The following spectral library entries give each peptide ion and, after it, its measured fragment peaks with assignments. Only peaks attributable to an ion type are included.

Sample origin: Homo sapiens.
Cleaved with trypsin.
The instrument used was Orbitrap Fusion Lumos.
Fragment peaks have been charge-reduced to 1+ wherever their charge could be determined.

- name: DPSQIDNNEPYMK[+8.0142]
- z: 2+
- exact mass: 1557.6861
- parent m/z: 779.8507
|ProductMz|rel. int. %|annotation|
|-----|-----|-----|
|136.076|35|imm. Y|
|137.117|9|y1-H2O|
|155.127|15|y1|
|185.092|28|a2|
|213.087|17|b2|
|282.109|10|b3-H2O|
|286.168|11|y2|
|300.119|12|b3|
|410.167|20|b4-H2O|
|428.178|27|b4|
|541.262|14|b5|
|546.284|73|y4|
|789.367|11|y6|
|903.411|21|y7|
|1018.440|100|y8|
|1131.522|91|y9|
|1242.553|15|y10-NH3|
|1259.585|19|y10|
|1346.613|25|y11|
Confidence in the match: confident, 99%